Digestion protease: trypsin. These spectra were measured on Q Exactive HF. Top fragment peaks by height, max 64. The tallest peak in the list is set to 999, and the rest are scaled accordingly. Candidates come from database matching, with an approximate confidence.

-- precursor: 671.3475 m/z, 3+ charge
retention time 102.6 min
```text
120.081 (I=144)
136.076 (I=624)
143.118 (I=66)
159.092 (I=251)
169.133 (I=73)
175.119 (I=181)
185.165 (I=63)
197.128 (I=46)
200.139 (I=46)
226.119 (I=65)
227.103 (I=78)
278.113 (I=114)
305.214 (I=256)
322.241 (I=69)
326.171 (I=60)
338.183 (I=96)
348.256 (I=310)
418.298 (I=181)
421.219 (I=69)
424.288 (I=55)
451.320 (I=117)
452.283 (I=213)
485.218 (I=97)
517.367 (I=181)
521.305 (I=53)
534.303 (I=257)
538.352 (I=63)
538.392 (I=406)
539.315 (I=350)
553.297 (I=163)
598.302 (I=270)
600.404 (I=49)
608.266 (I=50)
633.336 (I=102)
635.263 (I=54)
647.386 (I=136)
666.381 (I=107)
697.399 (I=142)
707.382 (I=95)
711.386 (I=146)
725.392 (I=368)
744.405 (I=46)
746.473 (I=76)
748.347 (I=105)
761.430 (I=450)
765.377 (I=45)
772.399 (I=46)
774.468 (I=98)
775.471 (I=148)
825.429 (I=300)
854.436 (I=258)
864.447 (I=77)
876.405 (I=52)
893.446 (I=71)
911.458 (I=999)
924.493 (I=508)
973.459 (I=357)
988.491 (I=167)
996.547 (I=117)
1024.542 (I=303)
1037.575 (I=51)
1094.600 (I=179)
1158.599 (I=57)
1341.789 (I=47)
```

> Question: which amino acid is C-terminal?
Arginine (R).

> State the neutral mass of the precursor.
Take the m/z, subtract 1.00728, multiply what remains by 3, and you get 2011.021 Da.

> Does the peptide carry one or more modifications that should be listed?
Yes, the peptide has a TMTpro tag on the N-terminus and oxidation on M11.

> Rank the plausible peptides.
{"[TMTpro]-FSWEGLYNILM[Oxidation]YR": "almost certain"}

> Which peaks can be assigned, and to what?
175.119 [y1], 338.183 [y2], 485.218 [y3], 598.302 [y4], 711.386 [y5], 825.429 [y6], 988.491 [y7], 1158.599 [y9], 452.283 [b1], 539.315 [b2], 725.392 [b3], 854.436 [b4], 911.458 [b5], 1024.542 [b6], 421.219 [y3-64], 534.303 [y4-64], 647.386 [y5-64], 761.430 [y6-64], 924.493 [y7-64], 1037.575 [y8-64], 1094.600 [y9-64], 521.305 [b2-18], 707.382 [b3-18], 893.446 [b5-18], 424.288 [a1], 697.399 [a3], 996.547 [a6], 278.113 [internal YN], 120.081 [imm F], 136.076 [imm Y], 159.092 [imm W], 305.214 [intact tag]